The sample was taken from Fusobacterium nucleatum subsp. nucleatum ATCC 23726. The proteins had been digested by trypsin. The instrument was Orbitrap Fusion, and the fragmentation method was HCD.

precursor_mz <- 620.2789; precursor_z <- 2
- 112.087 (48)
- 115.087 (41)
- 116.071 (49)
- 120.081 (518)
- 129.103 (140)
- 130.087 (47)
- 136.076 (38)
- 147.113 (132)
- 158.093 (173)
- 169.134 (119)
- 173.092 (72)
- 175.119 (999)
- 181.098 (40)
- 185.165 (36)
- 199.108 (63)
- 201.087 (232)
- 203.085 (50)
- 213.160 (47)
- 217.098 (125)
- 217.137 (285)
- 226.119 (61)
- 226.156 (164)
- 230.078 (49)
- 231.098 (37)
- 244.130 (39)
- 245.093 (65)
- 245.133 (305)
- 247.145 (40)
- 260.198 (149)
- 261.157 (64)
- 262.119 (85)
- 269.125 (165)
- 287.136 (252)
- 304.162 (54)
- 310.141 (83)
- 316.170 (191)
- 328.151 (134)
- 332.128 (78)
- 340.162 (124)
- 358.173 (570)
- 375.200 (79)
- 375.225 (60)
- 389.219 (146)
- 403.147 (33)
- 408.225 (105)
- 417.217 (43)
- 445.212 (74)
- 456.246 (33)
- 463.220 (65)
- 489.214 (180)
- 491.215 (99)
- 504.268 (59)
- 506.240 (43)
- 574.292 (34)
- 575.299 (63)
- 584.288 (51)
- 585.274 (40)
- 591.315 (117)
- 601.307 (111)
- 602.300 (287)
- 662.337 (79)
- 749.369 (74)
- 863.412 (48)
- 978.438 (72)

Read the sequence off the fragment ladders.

From precursor m/z 620.2789 and charge 2+, the neutral mass comes to 1238.543 Da.

The y series is read from the C-terminus and starts from water plus a proton (19.018):
y1 147.113: +128.095 = K
y2 260.198: +113.085 = L/I
y3 375.225: +115.027 = D
y4 504.268: +129.043 = E
y5 575.299: +71.031 = A
y6 662.337: +87.038 = S
y7 749.369: +87.032 = S
y8 863.412: +114.043 = N
y9 978.438: +115.026 = D
The whole peptide (MH+) lies 261.11 above the last y ion, matching tentatively F + N, order unknown

That gives [261.11 Da]DNSSAEDLK; these steps do not settle the rest. L is written for L/I.

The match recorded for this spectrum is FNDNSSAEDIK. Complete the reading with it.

FN weighs 261.111, for the gap of 261.11.
Its calculated mass is 1238.542 Da, and the precursor gives 1238.543.

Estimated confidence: 99%
Fragment assignments:
  120.081 immonium F
  129.103 y1-H2O
  130.087 y1-NH3
  147.113 y1
  245.093 b2-NH3
  260.198 y2
  262.119 b2
  375.225 y3
  504.268 y4
  575.299 y5
  662.337 y6
  749.369 y7
  863.412 y8
  978.438 y9